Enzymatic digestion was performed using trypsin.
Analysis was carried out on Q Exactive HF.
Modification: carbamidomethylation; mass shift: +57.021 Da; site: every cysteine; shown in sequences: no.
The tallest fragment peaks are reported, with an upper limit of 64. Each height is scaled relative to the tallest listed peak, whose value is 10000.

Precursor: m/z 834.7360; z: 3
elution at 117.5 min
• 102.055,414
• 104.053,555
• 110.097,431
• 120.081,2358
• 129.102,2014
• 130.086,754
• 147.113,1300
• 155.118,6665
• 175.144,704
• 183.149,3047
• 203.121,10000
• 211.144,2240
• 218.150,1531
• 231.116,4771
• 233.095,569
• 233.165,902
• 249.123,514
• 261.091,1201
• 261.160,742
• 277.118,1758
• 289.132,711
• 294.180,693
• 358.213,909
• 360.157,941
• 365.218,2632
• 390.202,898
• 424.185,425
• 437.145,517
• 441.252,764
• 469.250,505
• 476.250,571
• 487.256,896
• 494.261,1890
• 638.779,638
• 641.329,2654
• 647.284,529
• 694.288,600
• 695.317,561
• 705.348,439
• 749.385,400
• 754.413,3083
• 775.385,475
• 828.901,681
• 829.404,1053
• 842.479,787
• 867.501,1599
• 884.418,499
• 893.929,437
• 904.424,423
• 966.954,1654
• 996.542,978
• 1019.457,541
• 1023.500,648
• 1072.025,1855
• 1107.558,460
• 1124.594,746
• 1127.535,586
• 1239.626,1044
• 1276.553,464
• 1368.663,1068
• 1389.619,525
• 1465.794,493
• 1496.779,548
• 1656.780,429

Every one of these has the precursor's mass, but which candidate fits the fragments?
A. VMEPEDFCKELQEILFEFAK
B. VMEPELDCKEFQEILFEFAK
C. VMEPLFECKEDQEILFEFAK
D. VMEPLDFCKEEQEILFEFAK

C, i.e. VMEPLFECKEDQEILFEFAK. Matched b and y ions by option: 13 for A, 13 for B, 18 for C and 14 for D.

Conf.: 99%
Labelled peaks: 203.121 [a2], 231.116 [b2], 754.413 [y6], 183.149 [internal-PL-CO], 641.329 [y5], 365.218 [y3], 120.081 [imm(F)], 211.144 [internal-PL], 129.102 [y1-H2O], 494.261 [y4], 1072.025 [y17++], 277.118 [internal-FE], 966.954 [y15++], 867.501 [y7], 218.150 [y2], 147.113 [y1], 261.091 [internal-ME], 1368.663 [y11], 829.404 [y13++ isotope], 1239.626 [y10], 996.542 [y8], 360.157 [b3], 358.213 [internal-PLF], 233.165 [internal-LF-CO], 390.202 [internal-LFE], 487.256 [internal-EPLF], 130.086 [y1-NH3], 1124.594 [y9], 261.160 [internal-LF], 289.132 [internal-CK], 828.901 [y13++], 1023.500 [y16++], 1127.535 [y18-H2O++], 476.250 [y4-H2O], 233.095 [internal-ME-CO], 104.053 [imm(M)], 647.284 [internal-PLFEC], 249.123 [internal-FE-CO], 884.418 [y14-H2O++], 775.385 [internal-PLFECK], 1656.780 [y13], 424.185 [internal-FEF], 102.055 [imm(E)]